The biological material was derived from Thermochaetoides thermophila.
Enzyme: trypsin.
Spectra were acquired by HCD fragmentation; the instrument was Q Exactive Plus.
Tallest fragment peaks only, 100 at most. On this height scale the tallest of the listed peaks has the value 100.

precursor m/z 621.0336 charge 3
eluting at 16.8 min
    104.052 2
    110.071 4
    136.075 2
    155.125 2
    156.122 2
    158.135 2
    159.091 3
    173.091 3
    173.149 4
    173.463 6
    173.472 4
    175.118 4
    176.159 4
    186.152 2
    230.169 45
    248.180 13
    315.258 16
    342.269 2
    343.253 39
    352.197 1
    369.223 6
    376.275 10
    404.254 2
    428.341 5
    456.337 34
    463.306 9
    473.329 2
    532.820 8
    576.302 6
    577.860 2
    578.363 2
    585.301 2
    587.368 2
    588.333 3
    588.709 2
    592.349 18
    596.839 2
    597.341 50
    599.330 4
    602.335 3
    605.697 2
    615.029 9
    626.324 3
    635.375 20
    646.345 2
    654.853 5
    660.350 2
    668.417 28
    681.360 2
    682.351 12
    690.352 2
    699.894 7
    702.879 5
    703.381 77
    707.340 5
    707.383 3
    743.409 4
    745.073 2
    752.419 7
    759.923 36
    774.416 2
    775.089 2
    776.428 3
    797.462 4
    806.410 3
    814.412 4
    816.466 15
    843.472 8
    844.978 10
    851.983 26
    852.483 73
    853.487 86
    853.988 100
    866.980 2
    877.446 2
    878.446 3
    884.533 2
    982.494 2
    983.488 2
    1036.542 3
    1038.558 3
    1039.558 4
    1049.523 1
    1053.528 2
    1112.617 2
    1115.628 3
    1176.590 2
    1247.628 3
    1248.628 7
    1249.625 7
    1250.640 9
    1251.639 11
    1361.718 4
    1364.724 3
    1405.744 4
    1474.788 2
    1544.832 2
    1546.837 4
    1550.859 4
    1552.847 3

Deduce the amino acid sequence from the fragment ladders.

Charge 3+ and m/z 621.0336 put the neutral mass of the precursor at 1860.079 Da.

y series read C-terminus first; origin at water plus a proton (19.018):
y1 376.275: +357.257 = K(+229.16)
y2 463.306: +87.031 = S
y3 592.349: +129.043 = E
y(n) 1405.744: +813.395 = an unread stretch
What is left from the last y ion to MH+: 455.34 = a gap consistent with L/I + L/I, after taking off the terminal +229.16

b-ion ladder, read starting at the N-terminus, from a single proton (1.007):
b1 343.253: +342.246 = L/I with the terminal +229.16
b2 456.337: +113.084 = L/I
b4 668.417: +212.080 = possibly D + P
b5 797.462: +129.045 = E

b 797.462 plus y 592.349 differs from the neutral mass plus two protons by 472.28 = possibly D + K(+229.16)

Result: (+229.16)-LL(212.080 Da)E(472.28 Da)ESK(+229.16), incomplete where a mass is shown. Each L may be isoleucine.

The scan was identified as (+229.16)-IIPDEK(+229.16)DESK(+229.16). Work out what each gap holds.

- PD: calculated 212.080, observed 212.080
- K(+229.16)D: calculated 472.285, observed 472.28
Peptide mass: 1860.081 Da (calculated).

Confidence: 0.99
Peaks accounted for:
- y1, 376.275
- y2, 463.306
- y3, 592.349
- y5^2+, 532.820
- y6^2+, 597.341
- y7^2+, 654.853
- y8, 1405.744
- y8^2+, 703.381
- y9^2+, 759.923
- b1, 343.253
- b2, 456.337
- b4, 668.417
- b5, 797.462
- b6^2+, 577.860
- b7^2+, 635.375
- b8^2+, 699.894
- b9^2+, 743.409
- y4-NH3, 690.352
- y6-H2O^2+, 588.333
- y7-NH3^2+, 646.345
- a1, 315.258
- a2, 428.341
- p-H2O^3+, 615.029
- int. DEK(+229.16), 602.335
- int. PDEK(+229.16)D, 814.412
- tag ion, 230.169
- b6^2+ iso1, 578.363